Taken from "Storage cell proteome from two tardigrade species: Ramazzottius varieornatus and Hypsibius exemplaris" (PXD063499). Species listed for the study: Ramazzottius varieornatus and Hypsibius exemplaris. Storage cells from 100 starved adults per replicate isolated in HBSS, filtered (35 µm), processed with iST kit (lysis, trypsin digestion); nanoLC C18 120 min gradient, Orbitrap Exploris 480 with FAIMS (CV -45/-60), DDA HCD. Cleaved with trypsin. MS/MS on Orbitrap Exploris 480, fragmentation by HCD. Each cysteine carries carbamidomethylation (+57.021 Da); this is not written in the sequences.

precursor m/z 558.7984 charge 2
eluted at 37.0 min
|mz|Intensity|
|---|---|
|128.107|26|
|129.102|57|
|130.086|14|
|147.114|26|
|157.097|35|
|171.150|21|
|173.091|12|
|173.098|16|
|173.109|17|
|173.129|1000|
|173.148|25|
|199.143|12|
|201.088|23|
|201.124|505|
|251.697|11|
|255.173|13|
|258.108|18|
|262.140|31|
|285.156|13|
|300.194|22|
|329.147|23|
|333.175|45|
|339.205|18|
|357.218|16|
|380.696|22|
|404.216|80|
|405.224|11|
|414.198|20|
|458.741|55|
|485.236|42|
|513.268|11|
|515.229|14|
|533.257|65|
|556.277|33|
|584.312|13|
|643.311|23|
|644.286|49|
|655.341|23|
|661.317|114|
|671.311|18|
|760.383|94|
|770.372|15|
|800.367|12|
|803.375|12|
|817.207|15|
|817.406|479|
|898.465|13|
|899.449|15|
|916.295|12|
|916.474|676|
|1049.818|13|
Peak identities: 147.114: y1 +K, 262.140: y2 +D, 333.175: y3 +A, 404.216: y4 +A, 533.257: y5 +E, 661.317: y6 +Q, 760.383: y7 +V, 380.696: y7²⁺, 817.406: y8 +G, 916.474: y9 +V, 458.741: y9²⁺, 201.124: b2 +TV, 300.194: b3 +V, 357.218: b4 +G, 129.102: y1-H2O, 130.086: y1-NH3, 643.311: y6-H2O, 644.286: y6-NH3, 898.465: y9-H2O, 899.449: y9-NH3, 339.205: b4-H2O, 173.129: a2, 157.097: int. VG, 171.150: int. VV-CO, 173.091: int. EA-CO, 199.143: int. VV, 201.088: int. EA, 258.108: int. QE, 285.156: int. GVQ, 329.147: int. QEA, 414.198: int. GVQE
Candidate: TVVGVQEAADK
Match probability: 99%
Mass error: -0.0 ppm | Matched intensity: 91% | Bond coverage: 9 of 10 | Taxon: Hypsibius exemplaris | Stretches of unproven order: T1-V2